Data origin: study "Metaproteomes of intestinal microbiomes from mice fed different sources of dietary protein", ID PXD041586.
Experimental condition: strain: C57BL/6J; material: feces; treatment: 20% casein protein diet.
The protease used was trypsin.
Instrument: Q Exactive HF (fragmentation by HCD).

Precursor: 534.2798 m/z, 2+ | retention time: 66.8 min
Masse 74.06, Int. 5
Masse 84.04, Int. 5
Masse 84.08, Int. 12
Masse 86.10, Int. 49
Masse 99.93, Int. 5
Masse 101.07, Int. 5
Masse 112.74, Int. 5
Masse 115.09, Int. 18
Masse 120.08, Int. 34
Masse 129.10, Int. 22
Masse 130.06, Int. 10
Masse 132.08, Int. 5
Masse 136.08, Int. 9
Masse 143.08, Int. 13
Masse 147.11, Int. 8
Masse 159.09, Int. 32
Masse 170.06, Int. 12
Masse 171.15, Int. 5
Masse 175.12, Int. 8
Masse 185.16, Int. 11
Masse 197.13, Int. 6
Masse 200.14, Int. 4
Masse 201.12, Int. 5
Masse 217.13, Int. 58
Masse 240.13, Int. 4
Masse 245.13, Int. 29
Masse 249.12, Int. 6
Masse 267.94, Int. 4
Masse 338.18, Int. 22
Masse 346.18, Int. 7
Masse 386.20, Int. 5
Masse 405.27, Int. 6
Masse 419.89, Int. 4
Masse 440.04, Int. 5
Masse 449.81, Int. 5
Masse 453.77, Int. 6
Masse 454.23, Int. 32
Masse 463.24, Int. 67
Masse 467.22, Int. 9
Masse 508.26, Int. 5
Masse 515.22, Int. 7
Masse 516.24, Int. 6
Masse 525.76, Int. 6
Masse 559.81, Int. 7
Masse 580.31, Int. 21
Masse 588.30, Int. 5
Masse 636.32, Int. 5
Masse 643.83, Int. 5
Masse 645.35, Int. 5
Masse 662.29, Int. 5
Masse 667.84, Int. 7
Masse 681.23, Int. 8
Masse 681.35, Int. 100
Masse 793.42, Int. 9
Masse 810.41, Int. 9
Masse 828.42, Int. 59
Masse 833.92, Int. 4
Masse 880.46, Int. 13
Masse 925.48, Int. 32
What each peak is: 175.12 = y1, 338.18 = y2, 467.22 = y3, 580.31 = y4, 681.35 = y5, 828.42 = y6, 925.48 = y7, 463.24 = y7(2+), 143.08 = b2, 240.13 = b3, 810.41 = y6-H2O, 454.23 = y7-H2O(2+), 115.09 = a2, 217.13 = int. PF-CO, 245.13 = int. PF, 249.12 = int. FT, 346.18 = int. PFT, 588.30 = int. PFTLE, 74.06 = immonium T, 84.04 = immonium E-H2O, 86.10 = immonium L/I, 120.08 = immonium F, 136.08 = immonium Y
Interpretation: AAPFTLEYR - 99%
Modifications: none
Calculated mass: 1066.5447 Da
Matched intensity: 69%
Bond coverage: 7 of 8
Measured neutral mass: 1066.545 Da